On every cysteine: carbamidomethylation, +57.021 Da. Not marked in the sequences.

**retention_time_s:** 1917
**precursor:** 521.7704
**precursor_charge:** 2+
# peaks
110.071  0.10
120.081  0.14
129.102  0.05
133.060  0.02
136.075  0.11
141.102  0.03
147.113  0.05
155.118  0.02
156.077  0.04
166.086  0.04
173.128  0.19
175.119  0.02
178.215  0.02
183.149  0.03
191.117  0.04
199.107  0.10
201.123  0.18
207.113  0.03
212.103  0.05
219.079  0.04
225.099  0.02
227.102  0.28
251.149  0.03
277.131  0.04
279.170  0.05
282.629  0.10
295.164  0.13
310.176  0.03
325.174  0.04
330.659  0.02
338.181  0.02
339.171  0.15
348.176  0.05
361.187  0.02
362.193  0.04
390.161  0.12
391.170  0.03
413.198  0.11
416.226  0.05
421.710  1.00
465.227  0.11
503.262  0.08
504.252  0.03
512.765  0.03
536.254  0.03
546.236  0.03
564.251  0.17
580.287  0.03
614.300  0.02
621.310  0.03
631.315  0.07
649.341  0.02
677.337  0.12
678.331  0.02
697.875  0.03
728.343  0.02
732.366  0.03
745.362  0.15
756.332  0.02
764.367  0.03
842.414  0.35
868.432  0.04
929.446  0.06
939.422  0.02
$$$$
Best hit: LSPNQSHLF 99%
Formula: C47H71N13O14
Error: +1.8 ppm
Share of listed intensity explained: 61%
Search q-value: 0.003
Precursor neutral mass: 1041.526 Da
Termini: one end was not made by the enzyme
Fragment ions: 166.086 is y1, 279.170 is y2, 416.226 is y3, 503.262 is y4, 631.315 is y5, 745.362 is y6, 842.414 is y7, 421.710 is y7^2+, 929.446 is y8, 465.227 is y8^2+, 201.123 is b2, 764.367 is b7, 413.198 is y7-17^2+, 173.128 is a2, 512.765 is p-18^2+, 212.103 is internal PN, 225.099 is internal SH, 251.149 is internal HL, 338.181 is internal SHL, 564.251 is internal PNQSH, 677.337 is internal PNQSHL, 110.071 is H immonium, 120.081 is F immonium, 678.331 is internal PNQSHL 13C

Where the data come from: The sample: run type: standard; material: synthetic tryptic peptide pool. Peptides were fragmented with HCD and the spectra were recorded on Orbitrap Fusion ETD. No biological sample was used; the peptides were synthesised.